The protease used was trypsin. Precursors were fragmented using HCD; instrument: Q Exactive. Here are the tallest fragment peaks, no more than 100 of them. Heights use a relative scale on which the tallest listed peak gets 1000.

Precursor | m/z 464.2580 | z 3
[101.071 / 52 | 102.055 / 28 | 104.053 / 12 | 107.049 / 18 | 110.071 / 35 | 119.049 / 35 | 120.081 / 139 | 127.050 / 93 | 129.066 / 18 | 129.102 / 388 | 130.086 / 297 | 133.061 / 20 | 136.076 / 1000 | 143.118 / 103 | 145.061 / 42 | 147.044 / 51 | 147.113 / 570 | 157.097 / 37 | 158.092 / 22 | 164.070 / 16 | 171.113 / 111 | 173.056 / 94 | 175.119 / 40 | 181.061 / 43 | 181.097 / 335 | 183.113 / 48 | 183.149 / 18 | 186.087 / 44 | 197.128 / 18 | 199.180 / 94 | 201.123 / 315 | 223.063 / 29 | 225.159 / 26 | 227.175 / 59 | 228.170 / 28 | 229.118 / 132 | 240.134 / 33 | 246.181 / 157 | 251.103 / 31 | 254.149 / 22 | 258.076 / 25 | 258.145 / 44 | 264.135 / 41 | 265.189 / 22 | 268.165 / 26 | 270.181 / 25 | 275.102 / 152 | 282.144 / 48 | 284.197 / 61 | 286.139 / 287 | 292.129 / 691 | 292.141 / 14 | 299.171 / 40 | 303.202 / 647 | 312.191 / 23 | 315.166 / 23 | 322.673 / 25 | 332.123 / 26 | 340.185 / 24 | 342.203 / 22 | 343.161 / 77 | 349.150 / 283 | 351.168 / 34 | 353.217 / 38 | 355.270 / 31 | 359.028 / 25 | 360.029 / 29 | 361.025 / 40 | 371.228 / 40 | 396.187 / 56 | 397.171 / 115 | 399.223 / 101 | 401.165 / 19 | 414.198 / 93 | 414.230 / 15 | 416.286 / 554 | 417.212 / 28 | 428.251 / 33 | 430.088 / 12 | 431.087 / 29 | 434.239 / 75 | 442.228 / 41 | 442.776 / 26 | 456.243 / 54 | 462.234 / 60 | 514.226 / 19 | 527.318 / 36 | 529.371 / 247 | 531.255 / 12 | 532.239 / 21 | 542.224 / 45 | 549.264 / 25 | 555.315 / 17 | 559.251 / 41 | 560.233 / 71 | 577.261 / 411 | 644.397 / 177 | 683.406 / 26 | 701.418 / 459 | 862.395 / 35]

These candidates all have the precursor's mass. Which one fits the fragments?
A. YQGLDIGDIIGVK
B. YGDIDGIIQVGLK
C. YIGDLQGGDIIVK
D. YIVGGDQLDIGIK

A, sequence YQGLDIGDIIGVK.

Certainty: confident
Matched peaks:
m/z 136.076: Y immonium
m/z 292.129: b2
m/z 303.202: y3
m/z 147.113: y1
m/z 416.286: y4
m/z 701.418: y7
m/z 577.261: b5
m/z 129.102: y1-H2O
m/z 201.123: int LD-CO
m/z 130.086: y1-NH3
m/z 286.139: int GLD
m/z 349.150: b3
m/z 529.371: y5
m/z 644.397: y6
m/z 246.181: y2
m/z 275.102: b2-NH3
m/z 229.118: int LD
m/z 171.113: int GL
m/z 143.118: int GL-CO
m/z 399.223: int GLDI
m/z 173.056: int GD
m/z 199.180: int II-CO
m/z 414.198: int QGLD
m/z 434.239: a4
m/z 560.233: b5-NH3
m/z 284.197: int IIG
m/z 462.234: b4
m/z 227.175: int II
m/z 101.071: Q immonium
m/z 186.087: int QG
m/z 145.061: int GD-CO
m/z 264.135: a2
m/z 559.251: b5-H2O
m/z 299.171: int QGL
m/z 157.097: int GV
m/z 862.395: b8
m/z 228.170: y2-H2O
m/z 683.406: y7-H2O
m/z 332.123: b3-NH3
m/z 270.181: int IGV
m/z 549.264: a5
m/z 342.203: int LDI
m/z 265.189: y5²⁺
m/z 158.092: int QG-CO
m/z 401.165: int DIGD